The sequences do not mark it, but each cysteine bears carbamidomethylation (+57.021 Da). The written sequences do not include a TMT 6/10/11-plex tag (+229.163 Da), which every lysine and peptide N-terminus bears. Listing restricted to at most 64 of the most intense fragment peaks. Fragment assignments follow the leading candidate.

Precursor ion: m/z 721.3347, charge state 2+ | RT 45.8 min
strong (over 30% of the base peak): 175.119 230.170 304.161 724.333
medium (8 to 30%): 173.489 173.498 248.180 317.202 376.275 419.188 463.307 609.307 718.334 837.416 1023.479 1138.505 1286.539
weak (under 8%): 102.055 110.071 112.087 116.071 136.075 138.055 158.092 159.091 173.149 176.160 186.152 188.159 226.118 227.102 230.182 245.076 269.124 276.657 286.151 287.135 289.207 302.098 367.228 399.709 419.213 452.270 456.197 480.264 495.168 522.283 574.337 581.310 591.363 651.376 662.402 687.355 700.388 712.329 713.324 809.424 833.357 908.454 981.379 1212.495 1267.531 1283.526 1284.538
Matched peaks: 102.06 [imm. E]; 112.09 [imm. R-NH3]; 136.08 [imm. Y]; 158.09 [y1-NH3]; 175.12 [y1]; 230.17 [intact tag]; 245.08 [internal ED]; 286.15 [y2-H2O]; 287.14 [y2-NH3]; 289.21 [a1]; 302.10 [internal ADD]; 304.16 [y2]; 317.20 [b1]; 419.19 [y3]; 452.27 [a2]; 480.26 [b2]; 581.31 [a3]; 609.31 [b3]; 712.33 [parent-H2O²⁺]; 718.33 [y6]; 724.33 [b4]; 809.42 [a5]; 833.36 [y7]; 837.42 [b5]; 908.45 [b6]; 1023.48 [b7]; 1138.51 [b8]
Likeliest peptide: SYEDIADDER 99%
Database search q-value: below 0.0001

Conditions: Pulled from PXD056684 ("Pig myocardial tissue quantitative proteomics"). The origin of the sample is Sus scrofa domesticus. Conditions of this sample: strain: Large White; material: myocardial tissue. Proteins were subjected to digestion with trypsin. The instrument was Orbitrap Fusion, and the fragmentation method was HCD.